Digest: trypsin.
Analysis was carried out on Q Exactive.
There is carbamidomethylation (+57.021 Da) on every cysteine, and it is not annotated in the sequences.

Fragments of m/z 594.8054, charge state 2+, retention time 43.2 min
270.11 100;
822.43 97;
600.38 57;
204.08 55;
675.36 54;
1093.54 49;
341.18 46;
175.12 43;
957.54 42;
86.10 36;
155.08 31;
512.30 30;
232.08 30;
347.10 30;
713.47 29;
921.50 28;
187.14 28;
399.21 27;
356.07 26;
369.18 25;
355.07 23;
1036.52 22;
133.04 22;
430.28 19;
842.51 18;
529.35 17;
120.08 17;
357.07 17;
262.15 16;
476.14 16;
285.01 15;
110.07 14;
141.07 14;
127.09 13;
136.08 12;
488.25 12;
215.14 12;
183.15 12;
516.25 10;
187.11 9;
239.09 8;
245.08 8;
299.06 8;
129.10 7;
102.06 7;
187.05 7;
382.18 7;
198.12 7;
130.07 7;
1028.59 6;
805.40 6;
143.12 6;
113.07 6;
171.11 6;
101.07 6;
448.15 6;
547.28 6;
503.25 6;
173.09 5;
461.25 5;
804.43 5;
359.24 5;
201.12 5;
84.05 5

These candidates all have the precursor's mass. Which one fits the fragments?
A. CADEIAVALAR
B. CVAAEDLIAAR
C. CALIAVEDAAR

The answer is A, CADEIAVALAR.

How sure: confident, 99%
Interpreted peaks: 84.05 E-18 immonium, 86.10 L/I immonium, 102.06 E immonium, 133.04 a1, 175.12 y1, 204.08 a2, 232.08 b2, 347.10 b3, 359.24 y3, 430.28 y4, 448.15 a4, 476.14 b4, 529.35 y5, 600.38 y6, 713.47 y7, 842.51 y8, 957.54 y9